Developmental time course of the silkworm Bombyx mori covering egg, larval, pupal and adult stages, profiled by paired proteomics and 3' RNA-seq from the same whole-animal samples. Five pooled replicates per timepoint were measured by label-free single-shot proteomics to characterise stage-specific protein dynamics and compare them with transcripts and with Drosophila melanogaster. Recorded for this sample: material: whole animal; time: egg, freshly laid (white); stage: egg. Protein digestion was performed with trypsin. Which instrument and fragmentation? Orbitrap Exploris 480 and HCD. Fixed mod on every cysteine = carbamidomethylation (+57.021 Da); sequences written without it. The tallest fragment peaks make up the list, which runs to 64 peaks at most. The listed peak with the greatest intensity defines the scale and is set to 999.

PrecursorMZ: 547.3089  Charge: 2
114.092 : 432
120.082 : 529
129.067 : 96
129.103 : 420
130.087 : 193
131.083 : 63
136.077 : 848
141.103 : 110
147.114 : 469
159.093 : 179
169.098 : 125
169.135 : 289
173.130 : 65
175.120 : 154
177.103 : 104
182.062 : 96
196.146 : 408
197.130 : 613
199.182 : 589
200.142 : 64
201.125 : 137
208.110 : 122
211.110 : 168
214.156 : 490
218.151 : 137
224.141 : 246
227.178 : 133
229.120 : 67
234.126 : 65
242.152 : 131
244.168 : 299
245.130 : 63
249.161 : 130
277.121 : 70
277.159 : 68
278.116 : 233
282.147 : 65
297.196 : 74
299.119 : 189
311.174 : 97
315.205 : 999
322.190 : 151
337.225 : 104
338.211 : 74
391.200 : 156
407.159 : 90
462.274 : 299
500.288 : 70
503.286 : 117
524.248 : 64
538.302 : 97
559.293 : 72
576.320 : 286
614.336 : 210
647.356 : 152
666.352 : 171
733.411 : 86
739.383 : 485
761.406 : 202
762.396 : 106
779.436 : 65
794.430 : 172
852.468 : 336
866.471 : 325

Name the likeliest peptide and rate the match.
QLLYNFPAK
Confidence: 99%

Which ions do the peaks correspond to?
y1 +K at 147.114, y2 +A at 218.151, y3 +P at 315.205, y4 +F at 462.274, y5 +N at 576.320, y6 +Y at 739.383, y7 +L at 852.468, b2 +QL at 242.152, y1-H2O at 129.103, y1-NH3 at 130.087, y2-H2O at 200.142, y2-NH3 at 201.125, y3-H2O at 297.196, y5-NH3 at 559.293, b2-H2O at 224.141, b3-H2O at 337.225, b3-NH3 at 338.211, b4-H2O at 500.288, b5-H2O at 614.336, b6-H2O at 761.406, a2 at 214.156, p-H2O++ at 538.302, PA-CO internal at 141.103, PA internal at 169.098, FP internal at 245.130, LY-CO internal at 249.161, LY internal at 277.159, YN internal at 278.116, LYN internal at 391.200, immonium F at 120.082, immonium Y at 136.077
Probable second peptide in the scan: IISLYGGEIK/2 at m/z 546.82, with b2 at 227.178, y5 at 503.286, y6 at 666.352, y7 at 779.436, y8 at 866.471